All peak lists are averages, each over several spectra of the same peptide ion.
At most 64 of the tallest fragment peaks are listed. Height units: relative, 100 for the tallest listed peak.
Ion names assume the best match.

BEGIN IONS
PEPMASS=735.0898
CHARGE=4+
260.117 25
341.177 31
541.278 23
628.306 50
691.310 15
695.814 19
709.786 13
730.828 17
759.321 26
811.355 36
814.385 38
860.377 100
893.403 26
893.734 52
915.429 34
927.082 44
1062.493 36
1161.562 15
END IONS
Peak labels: y21+++ 860.377, y22+++ M+1 893.734, y5 628.306, y23+++ 927.082, y6 814.385, y20+++ 811.355, y8 1062.493, y7 915.429, b4-H2O 341.177, y22+++ 893.403, b3 260.117, y4 541.278, parent-NH3++++ 730.828, y9 1161.562
Sequence: SATVFGDC[Carbamidomethyl]HSVVYHDTVFTWSQTHR (0.90)
Modified residues: carbamidomethylation on C8; Chemical formula: C130H185N37O40S; Theoretical neutral mass: 2936.3300 Da; Bonds covered: 10 of 24; Residues the ladder does not order: S1-A2, G6-T16, Q22-R25

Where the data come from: Source organism: Zea mays. Precursor fragmentation: CID.